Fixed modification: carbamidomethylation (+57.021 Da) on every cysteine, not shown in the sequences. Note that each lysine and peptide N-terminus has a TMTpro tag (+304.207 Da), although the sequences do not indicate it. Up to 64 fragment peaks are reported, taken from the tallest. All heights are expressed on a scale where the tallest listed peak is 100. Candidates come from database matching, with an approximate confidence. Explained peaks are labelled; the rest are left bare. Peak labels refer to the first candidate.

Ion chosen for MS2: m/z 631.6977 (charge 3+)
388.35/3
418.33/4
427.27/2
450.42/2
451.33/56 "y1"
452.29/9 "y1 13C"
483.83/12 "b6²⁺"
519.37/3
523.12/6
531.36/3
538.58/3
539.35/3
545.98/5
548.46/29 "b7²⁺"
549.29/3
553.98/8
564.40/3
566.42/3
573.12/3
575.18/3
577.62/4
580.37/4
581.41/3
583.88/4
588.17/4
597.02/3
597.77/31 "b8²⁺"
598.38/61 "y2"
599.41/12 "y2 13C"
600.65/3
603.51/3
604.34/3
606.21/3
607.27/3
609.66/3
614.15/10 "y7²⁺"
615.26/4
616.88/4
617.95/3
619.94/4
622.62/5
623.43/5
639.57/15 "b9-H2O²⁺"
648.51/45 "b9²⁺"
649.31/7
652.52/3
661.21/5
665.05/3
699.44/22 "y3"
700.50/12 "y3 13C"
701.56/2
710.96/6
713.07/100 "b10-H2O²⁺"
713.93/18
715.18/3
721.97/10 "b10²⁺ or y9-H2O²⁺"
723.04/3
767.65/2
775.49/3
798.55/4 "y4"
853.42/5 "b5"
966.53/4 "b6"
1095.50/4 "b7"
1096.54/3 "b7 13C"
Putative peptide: AGFSWIEVTFK (confident)
Modified residues: only the fixed ones; Theoretical neutral mass: 1892.0693 Da; Precursor error: +1.0 ppm; Bonds covered: 7 of 10; Protein: Inter-alpha-trypsin inhibitor heavy chain H4 (ITIH4, Q14624); Species: Homo sapiens; Precursor neutral mass: 1892.071 Da; Order not shown by the fragments: A1-S4

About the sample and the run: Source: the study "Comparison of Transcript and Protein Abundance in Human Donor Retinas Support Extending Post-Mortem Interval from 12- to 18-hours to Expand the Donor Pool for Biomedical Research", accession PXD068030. The sample comes from Homo sapiens. Experimental condition: material: retina (macular punch inferior to fovea); mixed in multiplex: post-mortem interval 12 h and 18 h, 7 donors; fraction: high pH fraction 35% acetonitrile. The digesting enzyme was trypsin. MS2 spectra: CID, acquired on Orbitrap Eclipse. Fragment tolerance: 0.5 m/z.